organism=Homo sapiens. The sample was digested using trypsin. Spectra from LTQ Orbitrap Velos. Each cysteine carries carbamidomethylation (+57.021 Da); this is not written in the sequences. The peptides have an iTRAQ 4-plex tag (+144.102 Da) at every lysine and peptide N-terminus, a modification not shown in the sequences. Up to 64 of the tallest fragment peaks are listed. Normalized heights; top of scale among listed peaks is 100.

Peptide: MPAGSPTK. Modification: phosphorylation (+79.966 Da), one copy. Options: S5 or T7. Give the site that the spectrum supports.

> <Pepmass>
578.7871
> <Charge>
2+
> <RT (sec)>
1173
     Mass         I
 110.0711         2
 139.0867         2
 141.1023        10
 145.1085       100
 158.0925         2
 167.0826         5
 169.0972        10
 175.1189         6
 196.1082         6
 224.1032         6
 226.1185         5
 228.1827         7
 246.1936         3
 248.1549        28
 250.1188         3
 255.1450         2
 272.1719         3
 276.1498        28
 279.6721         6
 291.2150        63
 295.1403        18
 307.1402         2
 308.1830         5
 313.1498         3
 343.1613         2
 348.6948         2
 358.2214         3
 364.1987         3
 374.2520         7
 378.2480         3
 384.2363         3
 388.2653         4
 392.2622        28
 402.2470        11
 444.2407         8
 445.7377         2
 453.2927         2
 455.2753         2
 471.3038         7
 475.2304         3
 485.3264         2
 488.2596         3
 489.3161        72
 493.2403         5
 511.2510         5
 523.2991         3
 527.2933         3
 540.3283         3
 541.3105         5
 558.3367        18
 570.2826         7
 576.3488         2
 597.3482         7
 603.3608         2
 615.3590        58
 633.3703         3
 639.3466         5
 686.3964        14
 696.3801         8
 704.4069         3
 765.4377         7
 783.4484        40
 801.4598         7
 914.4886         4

Compatible with y2 at 392.2622 and y3 at 489.3161: S5. Not compatible: T7. The modification resides on S5; written in full, MPAGS[Phospho]PTK.

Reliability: 99%
Assignments: 141.1023 internal-PA-CO; 145.1085 cleaved tag; 169.0972 internal-PA; 226.1185 internal-PAG; 248.1549 a1; 276.1498 b1; 279.6721 y4-H3PO4^2; 291.2150 y1; 308.1830 y5-H3PO4^2; 374.2520 y2-H2O; 392.2622 y2; 444.2407 b3; 471.3038 y3-H2O; 489.3161 y3; 558.3367 y4-H3PO4; 615.3590 y5-H3PO4; 686.3964 y6-H3PO4; 783.4484 y7-H3PO4